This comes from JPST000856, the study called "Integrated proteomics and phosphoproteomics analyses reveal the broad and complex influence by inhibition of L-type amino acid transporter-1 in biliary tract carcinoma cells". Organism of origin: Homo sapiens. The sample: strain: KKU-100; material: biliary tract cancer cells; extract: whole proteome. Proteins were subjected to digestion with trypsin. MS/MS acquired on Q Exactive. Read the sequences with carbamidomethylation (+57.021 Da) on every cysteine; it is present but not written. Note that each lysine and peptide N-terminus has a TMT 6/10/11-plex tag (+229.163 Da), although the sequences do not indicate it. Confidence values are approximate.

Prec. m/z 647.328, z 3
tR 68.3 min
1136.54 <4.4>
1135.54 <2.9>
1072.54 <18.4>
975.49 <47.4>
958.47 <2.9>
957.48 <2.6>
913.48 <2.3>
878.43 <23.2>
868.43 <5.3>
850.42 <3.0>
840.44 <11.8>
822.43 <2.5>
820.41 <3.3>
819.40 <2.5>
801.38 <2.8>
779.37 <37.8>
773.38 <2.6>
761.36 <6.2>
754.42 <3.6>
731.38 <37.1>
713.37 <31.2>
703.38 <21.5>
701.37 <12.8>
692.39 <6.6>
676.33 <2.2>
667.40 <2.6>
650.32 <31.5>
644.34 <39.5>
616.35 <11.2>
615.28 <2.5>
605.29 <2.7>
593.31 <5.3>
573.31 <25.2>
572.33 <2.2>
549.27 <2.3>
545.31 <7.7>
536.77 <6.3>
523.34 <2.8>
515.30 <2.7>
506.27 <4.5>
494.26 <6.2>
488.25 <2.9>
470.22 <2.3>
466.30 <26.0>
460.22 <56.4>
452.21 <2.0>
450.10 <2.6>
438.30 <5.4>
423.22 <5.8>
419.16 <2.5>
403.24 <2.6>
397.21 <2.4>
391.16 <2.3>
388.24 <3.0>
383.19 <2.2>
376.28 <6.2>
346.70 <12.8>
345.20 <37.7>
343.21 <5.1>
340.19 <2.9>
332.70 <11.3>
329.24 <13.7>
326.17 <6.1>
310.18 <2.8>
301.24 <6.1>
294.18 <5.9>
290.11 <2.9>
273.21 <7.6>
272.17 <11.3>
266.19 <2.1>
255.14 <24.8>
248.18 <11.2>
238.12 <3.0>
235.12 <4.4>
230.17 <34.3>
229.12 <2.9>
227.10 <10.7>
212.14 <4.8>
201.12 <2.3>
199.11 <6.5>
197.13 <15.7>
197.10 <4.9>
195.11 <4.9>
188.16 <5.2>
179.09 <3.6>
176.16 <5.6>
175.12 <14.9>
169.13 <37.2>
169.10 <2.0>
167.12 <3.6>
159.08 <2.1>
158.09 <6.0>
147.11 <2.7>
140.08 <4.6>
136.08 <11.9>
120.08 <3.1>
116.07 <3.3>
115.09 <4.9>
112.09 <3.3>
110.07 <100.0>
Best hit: N[Deamidated]DIASHPPVEGSYAPR (99%)
Modified residues: deamidation on N1
Monoisotopic mass: 1938.9638 Da
Cleavages seen: 15 of 15
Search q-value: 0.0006
Protein: Staphylococcal nuclease domain-containing protein 1 (SND1, Q7KZF4)
Position in protein: 716-731
Organism: Homo sapiens
Precursor neutral mass: 1938.962 Da
Peak assignments: {"175.12": "y1", "272.17": "y2", "343.21": "y3", "506.27": "y4", "593.31": "y5", "650.32": "y6", "779.37": "y7", "878.43": "y8", "975.49": "y9", "488.25": "y9++", "1072.54": "y10", "536.77": "y10++", "345.20": "b1", "460.22": "b2", "573.31": "b3", "644.34": "b4", "731.38": "b5", "868.43": "b6", "158.09": "y1-NH3", "255.14": "y2-NH3", "761.36": "y7-H2O", "957.48": "y9-H2O", "958.47": "y9-NH3", "713.37": "b5-H2O", "850.42": "b6-H2O", "545.31": "a3", "616.35": "a4", "703.38": "a5", "840.44": "a6", "159.08": "int(AS)", "167.12": "int(PP-CO)", "169.10": "int(AP)", "169.13": "int(PV-CO)", "195.11": "int(PP)", "197.13": "int(PV)", "201.12": "int(DI-CO)", "229.12": "int(DI)", "235.12": "int(HP)", "294.18": "int(PPV)", "383.19": "int(PVEG)", "423.22": "int(PPVE)", "470.22": "int(PVEGS)", "110.07": "imm. H", "112.09": "imm. R-NH3", "136.08": "imm. Y", "230.17": "intact tag"}